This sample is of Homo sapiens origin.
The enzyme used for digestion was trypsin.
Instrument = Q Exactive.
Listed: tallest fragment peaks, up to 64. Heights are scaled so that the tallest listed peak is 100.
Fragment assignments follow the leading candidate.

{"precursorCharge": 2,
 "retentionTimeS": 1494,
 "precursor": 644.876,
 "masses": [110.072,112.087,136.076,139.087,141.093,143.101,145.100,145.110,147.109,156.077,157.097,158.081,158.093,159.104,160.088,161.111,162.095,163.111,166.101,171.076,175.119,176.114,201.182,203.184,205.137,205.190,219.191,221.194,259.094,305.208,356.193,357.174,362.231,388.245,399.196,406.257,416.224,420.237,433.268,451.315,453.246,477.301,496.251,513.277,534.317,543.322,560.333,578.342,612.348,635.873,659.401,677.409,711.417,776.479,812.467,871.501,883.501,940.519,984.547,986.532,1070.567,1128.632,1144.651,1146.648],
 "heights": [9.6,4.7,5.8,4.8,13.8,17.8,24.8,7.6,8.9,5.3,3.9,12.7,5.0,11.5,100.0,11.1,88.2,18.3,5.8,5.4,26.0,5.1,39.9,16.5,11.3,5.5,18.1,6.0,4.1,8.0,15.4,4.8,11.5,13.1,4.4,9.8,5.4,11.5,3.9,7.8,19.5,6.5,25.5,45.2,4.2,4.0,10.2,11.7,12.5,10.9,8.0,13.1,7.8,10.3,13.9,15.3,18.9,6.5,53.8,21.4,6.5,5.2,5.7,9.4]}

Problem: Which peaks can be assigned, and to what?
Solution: 112.09: immonium R-17 | 158.09: y1-17 | 175.12: y1 | 399.20: y4-17 | 406.26: b1 | 416.22: y4 | 477.30: b2 | 496.25: y5-17 | 513.28: y5 | 560.33: b3-18 | 578.34: b3 | 612.35: y6 | 635.87: parent-18(2+) | 659.40: b4-18 | 677.41: b4 | 711.42: y7 | 776.48: b5 | 812.47: y8 | 883.50: y9

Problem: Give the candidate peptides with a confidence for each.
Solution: [+304.2054]-TATVVPPSGR (99%)

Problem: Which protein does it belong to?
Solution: Filamin-A (FLNA, P21333), residues 1984 to 1993.